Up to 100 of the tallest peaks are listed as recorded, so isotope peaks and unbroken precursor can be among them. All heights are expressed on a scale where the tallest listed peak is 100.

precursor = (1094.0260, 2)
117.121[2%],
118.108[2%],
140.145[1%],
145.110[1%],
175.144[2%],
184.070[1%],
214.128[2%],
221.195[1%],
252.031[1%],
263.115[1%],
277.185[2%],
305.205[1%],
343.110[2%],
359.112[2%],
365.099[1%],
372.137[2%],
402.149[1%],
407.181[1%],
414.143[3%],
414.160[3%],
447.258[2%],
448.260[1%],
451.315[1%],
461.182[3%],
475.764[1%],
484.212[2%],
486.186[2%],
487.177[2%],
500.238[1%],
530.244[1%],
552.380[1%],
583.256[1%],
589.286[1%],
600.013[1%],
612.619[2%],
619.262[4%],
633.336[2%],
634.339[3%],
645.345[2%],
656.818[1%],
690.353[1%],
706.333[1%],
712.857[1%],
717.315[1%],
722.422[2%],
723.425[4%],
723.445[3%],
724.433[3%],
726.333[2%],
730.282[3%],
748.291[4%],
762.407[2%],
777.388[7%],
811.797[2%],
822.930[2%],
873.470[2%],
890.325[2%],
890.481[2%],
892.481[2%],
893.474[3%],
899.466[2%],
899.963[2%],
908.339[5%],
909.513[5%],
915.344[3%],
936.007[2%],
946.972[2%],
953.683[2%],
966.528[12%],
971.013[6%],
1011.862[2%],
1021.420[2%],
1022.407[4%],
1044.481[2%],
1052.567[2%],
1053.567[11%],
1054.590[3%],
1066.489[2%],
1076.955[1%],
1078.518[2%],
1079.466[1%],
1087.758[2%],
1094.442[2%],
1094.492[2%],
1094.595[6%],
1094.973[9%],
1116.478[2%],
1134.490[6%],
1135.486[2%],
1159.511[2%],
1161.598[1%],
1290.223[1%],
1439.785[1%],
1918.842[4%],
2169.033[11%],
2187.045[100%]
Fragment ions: [(117.121, "reporter"), (118.108, "reporter"), (372.137, "b4-18"), (451.315, "y1"), (461.182, "b5"), (619.262, "b7"), (723.425, "y4"), (724.433, "y4 isotope"), (730.282, "b8-18"), (748.291, "b8"), (890.325, "b9-18"), (892.481, "y5-17"), (899.466, "y14^2"), (899.963, "y14^2 isotope"), (908.339, "b9"), (909.513, "y5"), (966.528, "y6"), (1021.420, "b10"), (1053.567, "y7"), (1116.478, "b11-18"), (1134.490, "b11"), (1135.486, "b11 isotope"), (1439.785, "y10"), (2187.045, "p")]
Candidate: SC(cam)AAAGTEC(cam)LISGWGNTK(itraq8)
P(correct): 99%
Modified residues: carbamidomethylation on C2, carbamidomethylation on C9 and an iTRAQ 8-plex tag on K18
Elemental formula: C84[13C]7H147N26[15N]O31S2
Taxon: Sus scrofa
Residues the ladder does not order: S1-A4, G6-T7, G15-T17

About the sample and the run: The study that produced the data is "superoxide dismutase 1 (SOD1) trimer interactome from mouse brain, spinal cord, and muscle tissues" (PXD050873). The material is from Mus musculus. Enzyme: trypsin. The instrument used was 5800 TOF/TOF.